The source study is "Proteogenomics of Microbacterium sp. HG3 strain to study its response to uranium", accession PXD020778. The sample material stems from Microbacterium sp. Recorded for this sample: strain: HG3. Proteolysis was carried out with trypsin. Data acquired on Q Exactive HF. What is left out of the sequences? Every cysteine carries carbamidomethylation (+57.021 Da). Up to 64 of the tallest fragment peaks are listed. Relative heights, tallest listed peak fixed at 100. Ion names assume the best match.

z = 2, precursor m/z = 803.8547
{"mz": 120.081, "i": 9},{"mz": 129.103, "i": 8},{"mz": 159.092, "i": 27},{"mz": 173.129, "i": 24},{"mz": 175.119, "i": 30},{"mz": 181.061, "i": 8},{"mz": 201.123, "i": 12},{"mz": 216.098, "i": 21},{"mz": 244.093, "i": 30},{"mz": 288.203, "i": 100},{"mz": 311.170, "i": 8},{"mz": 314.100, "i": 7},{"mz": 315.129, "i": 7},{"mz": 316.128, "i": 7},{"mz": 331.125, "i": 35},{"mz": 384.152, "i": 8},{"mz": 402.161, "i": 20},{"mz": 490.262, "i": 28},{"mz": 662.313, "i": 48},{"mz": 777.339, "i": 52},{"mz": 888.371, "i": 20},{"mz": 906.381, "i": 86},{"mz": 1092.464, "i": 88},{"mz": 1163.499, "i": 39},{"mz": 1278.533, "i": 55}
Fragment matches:
y1+: 175.119
y2+: 288.203
y4+: 490.262
y6+: 662.313
y7+: 777.339
y8+: 906.381
y9+: 1092.464
y10+: 1163.499
y11+: 1278.533
b2+: 201.123
y8-H2O+: 888.371
b3-H2O+: 311.170
a2+: 173.129
internal-SQ: 216.098
internal-QD: 244.093
internal-QDA: 315.129
internal-WE: 316.128
internal-SQD: 331.125
internal-SQDA: 402.161
imm W: 159.092
Possible identities:
  ISQDAWEDGDSDLR - 99%
Modified residues: none
Chemical formula: C66H99N19O28
Calculated mass: 1605.6907 Da
Error: +2.6 ppm
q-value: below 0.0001
Neutral mass: 1605.695 Da
Residues the ladder does not order: I1-S2, G9-D10, S11-D12